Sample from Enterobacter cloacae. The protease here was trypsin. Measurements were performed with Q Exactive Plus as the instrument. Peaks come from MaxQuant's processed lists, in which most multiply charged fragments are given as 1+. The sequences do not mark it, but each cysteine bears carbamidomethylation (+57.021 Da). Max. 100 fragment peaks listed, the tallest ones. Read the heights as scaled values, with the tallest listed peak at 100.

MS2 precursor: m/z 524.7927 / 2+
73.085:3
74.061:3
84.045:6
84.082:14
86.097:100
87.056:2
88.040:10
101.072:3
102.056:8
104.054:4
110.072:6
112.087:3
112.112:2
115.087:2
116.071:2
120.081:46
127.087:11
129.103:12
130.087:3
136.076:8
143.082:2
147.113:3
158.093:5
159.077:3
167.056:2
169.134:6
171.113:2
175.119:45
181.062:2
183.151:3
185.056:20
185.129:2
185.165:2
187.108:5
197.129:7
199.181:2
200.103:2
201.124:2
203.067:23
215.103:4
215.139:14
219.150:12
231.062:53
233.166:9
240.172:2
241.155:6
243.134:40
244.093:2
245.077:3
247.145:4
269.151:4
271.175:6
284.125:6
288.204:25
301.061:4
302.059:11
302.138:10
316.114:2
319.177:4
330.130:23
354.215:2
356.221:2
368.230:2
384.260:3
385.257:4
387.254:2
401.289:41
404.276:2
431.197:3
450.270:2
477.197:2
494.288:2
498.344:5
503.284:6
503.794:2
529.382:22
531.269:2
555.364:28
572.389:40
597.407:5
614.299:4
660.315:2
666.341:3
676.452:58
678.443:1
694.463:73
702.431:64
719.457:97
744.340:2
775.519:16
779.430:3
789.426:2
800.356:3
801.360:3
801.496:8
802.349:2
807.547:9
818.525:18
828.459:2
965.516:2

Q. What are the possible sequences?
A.
1. DDVFK(+43.01)LLR (90%)

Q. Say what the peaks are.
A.
mz,ion
175.119,y1 +R
288.204,y2 +L
401.289,y3 +L
572.389,y4 +K(+43.01)
719.457,y5 +F
818.525,y6 +V
231.062,b2 +DD
330.130,b3 +V
477.197,b4 +F
158.093,y1-NH3
271.175,y2-NH3
384.260,y3-NH3
555.364,y4-NH3
702.431,y5-NH3
801.496,y6-NH3
88.040,a1
203.067,a2
302.138,a3
187.108,int(DV-CO)
215.103,int(DV)
219.150,int(VF-CO)
247.145,int(VF)
319.177,int(FK(+43.01))
86.097,imm L/I
112.087,imm R-NH3
120.081,imm F

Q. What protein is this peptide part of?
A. Ribosomal RNA large subunit methyltransferase I (rlmI, A0A4Q2E6P0), residues 278 to 285.